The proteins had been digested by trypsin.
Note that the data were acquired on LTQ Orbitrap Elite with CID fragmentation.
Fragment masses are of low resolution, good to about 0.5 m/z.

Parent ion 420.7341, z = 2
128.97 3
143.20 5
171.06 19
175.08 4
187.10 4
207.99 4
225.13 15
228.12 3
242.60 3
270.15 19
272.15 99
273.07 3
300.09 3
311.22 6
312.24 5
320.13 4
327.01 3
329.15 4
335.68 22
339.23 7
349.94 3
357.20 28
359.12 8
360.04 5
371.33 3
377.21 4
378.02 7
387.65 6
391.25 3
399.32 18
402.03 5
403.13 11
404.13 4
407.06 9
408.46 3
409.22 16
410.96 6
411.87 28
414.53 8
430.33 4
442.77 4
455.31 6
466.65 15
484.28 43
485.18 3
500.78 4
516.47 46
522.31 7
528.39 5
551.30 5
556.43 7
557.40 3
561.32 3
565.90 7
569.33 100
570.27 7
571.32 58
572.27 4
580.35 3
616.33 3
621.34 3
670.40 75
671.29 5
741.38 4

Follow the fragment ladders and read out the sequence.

Precursor m/z = 420.7341, charge = 2+, neutral mass = 839.454 Da.

From the C-terminus, the y series, with water plus one proton (19.018) as its origin:
y1 175.08: +156.06 = R
y2 272.15: +97.07 = P
y4 484.28: +212.13 = a gap that fits D + P, or L/I + V (order open)
y5 571.32: +87.04 = S
y6 670.40: +99.08 = V
y7 741.38: +70.98 = A
Between the last y ion and the whole peptide (MH+): 99.08 = V

b ladder, starting at 1.007 for a proton, read from the N-terminus:
b2 171.06: +170.05 = a gap that fits A + V, or G + L/I (order open)
b3 270.15: +99.09 = V
b4 357.20: +87.05 = S
b6 569.33: +212.13 = a gap that fits D + P, or L/I + V (order open)
Gap from the last b ion to MH+ - H2O: 253.12 = a gap that fits P + R (order open)

Result: VAVS<gap 212.13>PR, incomplete where a mass is shown.

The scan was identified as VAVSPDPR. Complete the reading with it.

212.13: PD, 212.080 by calculation
Its calculated mass is 839.450 Da, and the precursor gives 839.454.

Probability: 0.99
Annotated peaks:
a(2)	143.20
b(2)	171.06
y(1)	175.08
b(3)	270.15
y(2)	272.15
y(6)++	335.68
b(4)-H2O	339.23
b(4)	357.20
parent-H2O++	411.87
y(4)	484.28
y(4) 13C	485.18
b(6)-H2O	551.30
b(6)	569.33
b(6) 13C	570.27
y(5)	571.32
y(5) 13C	572.27
y(6)	670.40
y(6) 13C	671.29
y(7)	741.38